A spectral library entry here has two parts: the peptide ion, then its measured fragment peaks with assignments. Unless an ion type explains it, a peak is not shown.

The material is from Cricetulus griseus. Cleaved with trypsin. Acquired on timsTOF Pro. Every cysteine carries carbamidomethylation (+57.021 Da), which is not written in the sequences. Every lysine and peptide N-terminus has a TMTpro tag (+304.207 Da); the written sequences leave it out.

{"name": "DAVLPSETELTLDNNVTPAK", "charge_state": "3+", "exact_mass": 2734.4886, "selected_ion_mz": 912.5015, "mz_array": [102.06, 185.09, 187.14, 215.14, 230.08, 451.32, 544.22, 590.34, 619.41, 702.44, 703.43, 720.46, 819.52, 887.52, 933.59, 998.55, 1016.56, 1099.58, 1117.61, 1162.65, 1228.63, 1246.66, 1460.79, 1899.96, 1998.02], "intensity_array": [0.046, 0.131, 0.152, 0.079, 0.054, 0.122, 0.056, 0.339, 0.785, 0.074, 1.000, 0.514, 0.105, 0.053, 0.063, 0.066, 0.095, 0.173, 0.107, 0.078, 0.336, 0.078, 0.179, 0.111, 0.237], "annotation": ["imm. E", "internal PS", "internal LT-CO", "internal LT", "internal DN", "y1", "internal PSETE", "b3", "y3", "y4-H2O", "b4", "y4", "y5", "b6", "y6", "b7-H2O", "b7", "b8-H2O", "b8", "y8", "b9-H2O", "b9", "b11", "b15-NH3", "b16-H2O"]}
Match confidence: very high, 99%

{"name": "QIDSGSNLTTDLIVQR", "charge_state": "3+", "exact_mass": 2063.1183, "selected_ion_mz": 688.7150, "mz_array": [303.18, 433.27, 515.33, 546.36, 628.41, 661.38, 743.44, 748.41, 805.43, 807.44, 844.49, 874.46, 892.46, 945.54, 988.50, 1006.52, 1418.70], "intensity_array": [0.200, 0.894, 0.174, 0.395, 0.746, 0.791, 0.332, 0.191, 0.285, 0.112, 0.768, 0.202, 0.190, 1.000, 0.205, 0.110, 0.119], "annotation": ["y2", "b1", "y4", "b2", "y5", "b3", "y6", "b4", "b5", "y15-H2O^2", "y7", "b6-H2O", "b6", "y8", "b7-H2O", "b7", "b11-H2O"]}
Match confidence: very high, 99%

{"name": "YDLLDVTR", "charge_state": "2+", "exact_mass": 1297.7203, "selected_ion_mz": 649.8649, "mz_array": [136.08, 375.24, 468.27, 583.30, 696.39, 716.43, 809.46, 924.49, 1023.56], "intensity_array": [1.000, 0.103, 0.075, 0.128, 0.176, 0.342, 0.058, 0.218, 0.082], "annotation": ["imm. Y", "y3", "b1", "b2", "b3", "y6", "b4", "b5", "b6"]}
Match confidence: very high, 99%

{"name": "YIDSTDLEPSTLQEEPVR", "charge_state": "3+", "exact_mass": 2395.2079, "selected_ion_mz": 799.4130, "mz_array": [158.09, 175.12, 371.24, 468.27, 569.80, 581.37, 696.39, 740.37, 757.39, 866.45, 870.45, 999.50, 1058.55, 1155.60, 1241.63], "intensity_array": [0.099, 0.285, 0.158, 0.091, 0.069, 0.172, 0.179, 0.070, 0.129, 0.086, 0.098, 0.714, 0.158, 1.000, 0.082], "annotation": ["y1-NH3", "y1", "y3", "b1", "y10-NH3^2", "b2", "b3", "y6-NH3", "y6", "b5-H2O", "y7", "b6", "y9", "y10", "b8"]}
Match confidence: very high, 99%

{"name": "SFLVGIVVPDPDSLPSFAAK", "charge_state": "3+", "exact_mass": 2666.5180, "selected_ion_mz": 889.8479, "mz_array": [120.08, 451.32, 522.36, 539.32, 593.40, 625.29, 652.40, 740.47, 751.47, 774.91, 808.49, 827.49, 921.57, 924.54, 1020.64, 1119.71], "intensity_array": [0.561, 0.206, 0.254, 0.115, 0.294, 0.144, 0.451, 0.200, 0.249, 0.156, 1.000, 0.222, 0.295, 0.818, 0.727, 0.478], "annotation": ["imm. F", "y1", "y2", "b2", "y3", "internal PDPDSL", "b3", "y4", "b4", "y12^2", "b5", "y5", "b6", "y6", "b7", "b8"]}
Match confidence: very high, 99%